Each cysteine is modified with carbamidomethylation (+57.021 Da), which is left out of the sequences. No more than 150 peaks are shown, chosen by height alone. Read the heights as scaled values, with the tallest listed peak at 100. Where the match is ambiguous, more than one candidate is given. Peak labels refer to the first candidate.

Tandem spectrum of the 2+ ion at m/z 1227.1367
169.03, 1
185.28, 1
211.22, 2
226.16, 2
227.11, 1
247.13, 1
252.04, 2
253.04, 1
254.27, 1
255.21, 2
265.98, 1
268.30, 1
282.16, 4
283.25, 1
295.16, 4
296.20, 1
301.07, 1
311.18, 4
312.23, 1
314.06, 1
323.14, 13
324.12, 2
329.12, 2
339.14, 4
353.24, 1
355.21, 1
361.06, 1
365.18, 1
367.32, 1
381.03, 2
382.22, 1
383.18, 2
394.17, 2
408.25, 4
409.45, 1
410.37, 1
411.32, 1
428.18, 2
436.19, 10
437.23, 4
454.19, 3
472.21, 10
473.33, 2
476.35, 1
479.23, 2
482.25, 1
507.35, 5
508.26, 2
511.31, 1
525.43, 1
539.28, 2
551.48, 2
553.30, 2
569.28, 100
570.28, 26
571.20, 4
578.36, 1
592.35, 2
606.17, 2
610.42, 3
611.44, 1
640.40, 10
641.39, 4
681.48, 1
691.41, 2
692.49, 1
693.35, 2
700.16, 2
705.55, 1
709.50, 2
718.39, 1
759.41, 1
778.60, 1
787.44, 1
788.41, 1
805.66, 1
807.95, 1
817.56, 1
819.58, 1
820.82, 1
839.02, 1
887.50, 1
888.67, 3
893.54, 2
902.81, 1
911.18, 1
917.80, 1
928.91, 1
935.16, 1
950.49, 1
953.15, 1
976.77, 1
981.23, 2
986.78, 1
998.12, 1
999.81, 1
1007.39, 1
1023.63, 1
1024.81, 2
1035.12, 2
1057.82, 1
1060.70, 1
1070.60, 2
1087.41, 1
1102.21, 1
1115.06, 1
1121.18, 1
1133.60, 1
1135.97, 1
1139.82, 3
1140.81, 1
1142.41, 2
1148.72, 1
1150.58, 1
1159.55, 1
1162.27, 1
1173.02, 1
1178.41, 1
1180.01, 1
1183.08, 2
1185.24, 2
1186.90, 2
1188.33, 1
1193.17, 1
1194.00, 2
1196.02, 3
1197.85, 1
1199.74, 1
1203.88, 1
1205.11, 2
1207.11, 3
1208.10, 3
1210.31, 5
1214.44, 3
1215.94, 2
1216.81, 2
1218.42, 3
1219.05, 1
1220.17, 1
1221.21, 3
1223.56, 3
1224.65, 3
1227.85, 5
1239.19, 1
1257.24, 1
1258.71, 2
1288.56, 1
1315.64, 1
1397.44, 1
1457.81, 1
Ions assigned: 472.21 is y5, 569.28 is y6, 640.40 is y7, 329.12 is b4, 454.19 is y5-18, 311.18 is b4-18, 507.35 is b6-18, 610.42 is a7, 473.33 is y5 M+1, 508.26 is b6-18 M+1, 570.28 is y6 M+1, 641.39 is y7 M+1
Plausible peptides: {"VTAGVPLAPDFFVPDTSVAPPGALD": "strong, 90%"}
Chemical formula: C114H173N25O35; Theoretical neutral mass: 2452.2526 Da; Precursor mass error: +2.5 ppm; Intensity explained: 42%; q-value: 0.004; Residues the ladder does not order: V1-G4, V5-V18, P21-D25

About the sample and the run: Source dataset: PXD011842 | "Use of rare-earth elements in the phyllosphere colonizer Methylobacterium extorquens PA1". Organism(s): Methylorubrum extorquens PA1. Sample details: strain: PA1; material: bacterial cells. Proteolysis: trypsin. The instrument in this experiment was Orbitrap Fusion; ions were fragmented by HCD. Fragment m/z values are accurate only to about 0.5.